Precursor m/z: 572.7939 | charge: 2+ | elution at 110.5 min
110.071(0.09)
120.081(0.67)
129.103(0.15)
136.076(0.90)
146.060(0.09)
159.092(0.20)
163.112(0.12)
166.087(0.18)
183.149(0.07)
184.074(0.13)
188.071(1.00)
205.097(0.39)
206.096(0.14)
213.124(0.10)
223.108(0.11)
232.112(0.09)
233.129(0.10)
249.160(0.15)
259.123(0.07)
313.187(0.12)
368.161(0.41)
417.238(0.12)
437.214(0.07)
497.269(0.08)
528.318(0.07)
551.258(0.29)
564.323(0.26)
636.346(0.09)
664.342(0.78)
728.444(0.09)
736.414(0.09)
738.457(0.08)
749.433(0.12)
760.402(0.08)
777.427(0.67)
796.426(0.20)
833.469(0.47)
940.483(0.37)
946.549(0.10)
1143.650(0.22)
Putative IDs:
1. HADINLLYW (prob. 99%)
Molecular formula: C55H77N13O14
Theoretical neutral mass: 1143.5713 Da
Error: +1.7 ppm
Backbone bonds with an ion: 5 of 8
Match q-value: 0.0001
Protein: DNA (cytosine-5)-methyltransferase 1 (DNMT1, P26358)
Protein positions: 1036-1044
Protein's organism: Homo sapiens
Observed mass: 1143.573 Da
Fragment matches:
110.071(0.09) <imm H>
120.081(0.67) <n/a>
129.103(0.15) <n/a>
136.076(0.90) <imm Y>
146.060(0.09) <n/a>
159.092(0.20) <imm W>
163.112(0.12) <n/a>
166.087(0.18) <n/a>
183.149(0.07) <n/a>
184.074(0.13) <n/a>
188.071(1.00) <n/a>
205.097(0.39) <y1+>
206.096(0.14) <n/a>
213.124(0.10) <n/a>
223.108(0.11) <n/a>
232.112(0.09) <n/a>
233.129(0.10) <n/a>
249.160(0.15) <n/a>
259.123(0.07) <n/a>
313.187(0.12) <n/a>
368.161(0.41) <y2+>
417.238(0.12) <n/a>
437.214(0.07) <b4+>
497.269(0.08) <n/a>
528.318(0.07) <n/a>
551.258(0.29) <b5+>
564.323(0.26) <n/a>
636.346(0.09) <a6+>
664.342(0.78) <b6+>
728.444(0.09) <n/a>
736.414(0.09) <n/a>
738.457(0.08) <n/a>
749.433(0.12) <a7+>
760.402(0.08) <b7-NH3+>
777.427(0.67) <b7+>
796.426(0.20) <n/a>
833.469(0.47) <n/a>
940.483(0.37) <b8+>
946.549(0.10) <n/a>
1143.650(0.22) <n/a>
Likely co-fragmented peptide: QALPWVRYI/2 at m/z 573.33, with b3+ at 313.187, y5+ at 736.414, y6+ at 833.469, y7+ at 946.549

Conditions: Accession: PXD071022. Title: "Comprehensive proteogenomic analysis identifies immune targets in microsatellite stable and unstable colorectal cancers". The biological source of the sample is Homo sapiens. The sample: material: primary tumor tissue (colon); clinical group: colorectal adenocarcinoma; extract: HLA class I peptides (W6/32 immunoprecipitation). The samples were not digested with a protease. The instrument was Orbitrap Ascend.